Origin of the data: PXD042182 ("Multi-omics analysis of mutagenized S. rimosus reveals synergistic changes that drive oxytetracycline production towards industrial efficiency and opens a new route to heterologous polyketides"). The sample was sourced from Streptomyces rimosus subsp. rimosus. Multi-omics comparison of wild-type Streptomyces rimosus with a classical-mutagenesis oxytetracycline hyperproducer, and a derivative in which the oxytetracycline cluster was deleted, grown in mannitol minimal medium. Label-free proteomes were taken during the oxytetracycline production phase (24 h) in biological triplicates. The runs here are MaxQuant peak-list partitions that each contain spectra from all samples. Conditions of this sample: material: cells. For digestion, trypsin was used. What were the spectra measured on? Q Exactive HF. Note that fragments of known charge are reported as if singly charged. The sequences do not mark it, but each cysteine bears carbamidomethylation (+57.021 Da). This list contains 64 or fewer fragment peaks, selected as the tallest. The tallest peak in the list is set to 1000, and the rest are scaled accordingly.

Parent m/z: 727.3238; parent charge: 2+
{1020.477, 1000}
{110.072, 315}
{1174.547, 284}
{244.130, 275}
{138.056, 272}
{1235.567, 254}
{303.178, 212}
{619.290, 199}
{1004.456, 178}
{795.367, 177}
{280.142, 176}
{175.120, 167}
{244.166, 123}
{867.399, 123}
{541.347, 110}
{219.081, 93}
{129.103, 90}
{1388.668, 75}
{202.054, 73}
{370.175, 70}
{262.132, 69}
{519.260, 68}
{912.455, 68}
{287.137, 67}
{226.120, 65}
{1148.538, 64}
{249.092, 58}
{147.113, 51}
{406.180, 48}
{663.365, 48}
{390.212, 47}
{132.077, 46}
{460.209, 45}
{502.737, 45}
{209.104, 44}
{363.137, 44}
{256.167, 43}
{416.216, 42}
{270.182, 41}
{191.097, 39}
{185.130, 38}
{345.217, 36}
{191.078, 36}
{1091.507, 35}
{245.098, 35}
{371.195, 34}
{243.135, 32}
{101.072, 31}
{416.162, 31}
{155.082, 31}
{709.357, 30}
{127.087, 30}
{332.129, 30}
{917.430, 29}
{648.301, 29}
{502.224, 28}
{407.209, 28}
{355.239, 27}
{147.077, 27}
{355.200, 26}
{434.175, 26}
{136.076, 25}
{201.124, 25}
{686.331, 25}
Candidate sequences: {"AM(ox)SGAPQFEESQR": "99%"}
Chemical formula: C59H92N18O23S
Theoretical neutral mass: 1452.6303 Da
Precursor mass error: +1.9 ppm
Backbone bonds with an ion: 10 of 12
Protein match: Thiamine pyrophosphate-containing protein YdaP (ydaP, A0ABY3YWH3)
Protein positions: 487-499
Residues whose order the peaks leave open: A1-M2, P6-Q7
Annotation:
mz,ion
1020.477,y8+
1235.567,y11+
303.178,y2+
795.367,y6+
175.120,y1+
219.081,b2+
370.175,b5-CH4SO+
519.260,y4+
226.120,internal GAP
1148.538,y10+
406.180,a5+
390.212,y3+
363.137,b4+
1091.507,y9+
101.072,imm. Q
416.162,b5-H2O+
155.082,b2-CH4SO+
648.301,y5+
502.224,y4-NH3+
434.175,b5+